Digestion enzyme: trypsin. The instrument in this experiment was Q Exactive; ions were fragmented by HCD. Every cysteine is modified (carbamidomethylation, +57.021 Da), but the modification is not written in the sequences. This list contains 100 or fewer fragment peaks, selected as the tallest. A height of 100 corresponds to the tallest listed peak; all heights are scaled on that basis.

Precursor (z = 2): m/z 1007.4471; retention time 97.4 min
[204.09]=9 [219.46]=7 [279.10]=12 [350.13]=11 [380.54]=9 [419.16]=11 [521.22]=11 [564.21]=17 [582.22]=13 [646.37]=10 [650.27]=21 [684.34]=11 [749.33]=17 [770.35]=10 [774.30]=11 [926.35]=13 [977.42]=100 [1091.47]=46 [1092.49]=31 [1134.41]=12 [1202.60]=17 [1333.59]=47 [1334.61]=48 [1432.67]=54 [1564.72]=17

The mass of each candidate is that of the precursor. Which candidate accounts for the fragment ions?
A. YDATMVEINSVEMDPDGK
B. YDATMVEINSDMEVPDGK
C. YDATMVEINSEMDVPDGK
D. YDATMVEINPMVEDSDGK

D

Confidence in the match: 99%
Annotation: 279.10 b2, 350.13 b3, 419.16 int DATM, 521.22 y5, 564.21 b5-H2O, 582.22 b5, 650.27 y6, 749.33 y7, 977.42 y9, 1091.47 y10, 1333.59 y12, 1432.67 y13